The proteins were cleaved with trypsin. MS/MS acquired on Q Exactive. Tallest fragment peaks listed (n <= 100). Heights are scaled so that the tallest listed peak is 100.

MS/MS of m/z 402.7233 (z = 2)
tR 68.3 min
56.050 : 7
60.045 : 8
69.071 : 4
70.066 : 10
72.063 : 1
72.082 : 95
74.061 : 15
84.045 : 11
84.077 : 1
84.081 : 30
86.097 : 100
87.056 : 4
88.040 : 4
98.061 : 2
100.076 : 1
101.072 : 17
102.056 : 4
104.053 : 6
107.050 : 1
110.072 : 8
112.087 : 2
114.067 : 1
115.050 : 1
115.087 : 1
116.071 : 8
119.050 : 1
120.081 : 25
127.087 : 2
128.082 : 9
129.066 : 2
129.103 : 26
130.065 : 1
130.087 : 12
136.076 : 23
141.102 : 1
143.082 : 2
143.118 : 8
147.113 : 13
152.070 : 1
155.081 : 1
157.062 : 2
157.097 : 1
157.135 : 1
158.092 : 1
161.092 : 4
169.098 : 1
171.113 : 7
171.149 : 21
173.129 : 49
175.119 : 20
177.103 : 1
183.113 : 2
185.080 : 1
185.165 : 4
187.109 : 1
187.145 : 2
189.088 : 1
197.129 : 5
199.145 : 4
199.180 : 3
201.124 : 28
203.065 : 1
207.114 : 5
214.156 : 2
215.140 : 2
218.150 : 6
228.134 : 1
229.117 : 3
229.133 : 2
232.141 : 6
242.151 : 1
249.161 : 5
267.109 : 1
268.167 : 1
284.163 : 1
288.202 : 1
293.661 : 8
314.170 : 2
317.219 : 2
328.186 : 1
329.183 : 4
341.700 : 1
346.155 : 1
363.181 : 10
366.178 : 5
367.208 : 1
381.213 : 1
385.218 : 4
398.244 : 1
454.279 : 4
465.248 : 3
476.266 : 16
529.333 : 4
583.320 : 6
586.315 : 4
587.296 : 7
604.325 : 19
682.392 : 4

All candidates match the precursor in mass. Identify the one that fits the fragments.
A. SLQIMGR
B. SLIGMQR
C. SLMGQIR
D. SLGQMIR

The answer is SLQIMGR, option A.

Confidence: 99%
Explained peaks: 175.119 -> y1, 232.141 -> y2, 363.181 -> y3, 476.266 -> y4, 604.325 -> y5, 201.124 -> b2, 329.183 -> b3, 158.092 -> y1-NH3, 346.155 -> y3-NH3, 587.296 -> y5-NH3, 183.113 -> b2-H2O, 60.045 -> a1, 173.129 -> a2, 84.045 -> immonium Q-NH3, 86.097 -> immonium L/I, 101.072 -> immonium Q, 104.053 -> immonium M, 112.087 -> immonium R-NH3